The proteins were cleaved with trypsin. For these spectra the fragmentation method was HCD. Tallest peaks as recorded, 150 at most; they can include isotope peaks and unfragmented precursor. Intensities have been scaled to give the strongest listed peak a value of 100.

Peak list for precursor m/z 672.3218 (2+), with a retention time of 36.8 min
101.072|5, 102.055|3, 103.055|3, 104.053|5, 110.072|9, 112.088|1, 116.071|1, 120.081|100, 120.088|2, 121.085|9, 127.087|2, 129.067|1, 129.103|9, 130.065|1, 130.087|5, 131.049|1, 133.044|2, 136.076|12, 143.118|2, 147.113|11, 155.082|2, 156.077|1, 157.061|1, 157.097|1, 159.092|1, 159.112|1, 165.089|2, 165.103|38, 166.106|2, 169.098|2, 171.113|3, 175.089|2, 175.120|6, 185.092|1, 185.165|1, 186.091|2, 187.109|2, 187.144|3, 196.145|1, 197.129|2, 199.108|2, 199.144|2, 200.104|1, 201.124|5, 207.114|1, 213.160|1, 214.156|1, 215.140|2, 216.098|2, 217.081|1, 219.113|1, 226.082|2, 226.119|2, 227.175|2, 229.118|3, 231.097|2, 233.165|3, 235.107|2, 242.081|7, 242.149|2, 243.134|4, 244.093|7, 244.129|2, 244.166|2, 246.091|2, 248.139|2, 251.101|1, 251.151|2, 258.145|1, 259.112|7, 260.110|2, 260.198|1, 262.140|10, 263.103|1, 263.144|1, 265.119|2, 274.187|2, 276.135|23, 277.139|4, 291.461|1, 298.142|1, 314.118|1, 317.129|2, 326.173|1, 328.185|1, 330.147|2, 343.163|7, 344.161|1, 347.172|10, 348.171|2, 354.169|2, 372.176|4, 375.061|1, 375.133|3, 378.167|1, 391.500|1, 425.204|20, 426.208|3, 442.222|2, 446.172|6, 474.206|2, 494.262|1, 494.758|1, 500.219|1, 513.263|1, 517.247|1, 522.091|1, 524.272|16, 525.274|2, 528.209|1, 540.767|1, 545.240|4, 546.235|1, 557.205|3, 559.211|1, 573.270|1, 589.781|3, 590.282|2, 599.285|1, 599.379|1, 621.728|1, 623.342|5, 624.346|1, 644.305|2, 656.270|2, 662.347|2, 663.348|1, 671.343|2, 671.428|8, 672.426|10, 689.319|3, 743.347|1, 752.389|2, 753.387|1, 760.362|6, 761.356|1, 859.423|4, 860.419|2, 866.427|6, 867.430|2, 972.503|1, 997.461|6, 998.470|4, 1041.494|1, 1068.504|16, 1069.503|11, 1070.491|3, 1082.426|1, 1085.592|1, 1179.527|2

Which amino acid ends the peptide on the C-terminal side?
Lysine, K.

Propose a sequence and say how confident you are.
FQAMNEVVYDK, 0.99

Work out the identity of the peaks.
120.08 [F immonium], 276.14 [b2], 425.20 [y3], 1068.50 [y9], 524.27 [y4], 136.08 [Y immonium], 147.11 [y1], 1069.50 [y9 iso1], 262.14 [y2], 347.17 [b3], 121.09 [F immonium iso1], 129.10 [y1-H2O], 259.11 [b2-NH3], 244.09 [internal-NE], 343.16 [internal-NEV], 866.43 [y7], 997.46 [y8], 446.17 [internal-AMNE], 623.34 [y5], 104.05 [M immonium], 201.12 [internal-EV-CO], 101.07 [Q immonium], 130.09 [y1-NH3], 998.47 [y8 iso1], 277.14 [b2 iso1], 589.78 [y10-H2O^2], 426.21 [y3 iso1], 229.12 [internal-EV], 375.13 [internal-MNE], 102.06 [E immonium], 216.10 [internal-NE-CO], 525.27 [y4 iso1], 867.43 [y7 iso1], 317.13 [internal-AMN], 474.21 [internal-MNEV], 248.14 [a2], 244.13 [y2-H2O], 590.28 [y10-H2O^2 iso1], 199.14 [internal-VV], 226.08 [internal-NE-H2O], 330.15 [b3-NH3], 752.39 [y6], 246.09 [internal-MN], 263.14 [y2 iso1], 328.19 [internal-EVV], 624.35 [y5 iso1], 378.17 [internal-VYD], 753.39 [y6 iso1], 200.10 [internal-QA]

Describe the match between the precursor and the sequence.
+4.7 ppm, based on a calculated m/z of 672.3186.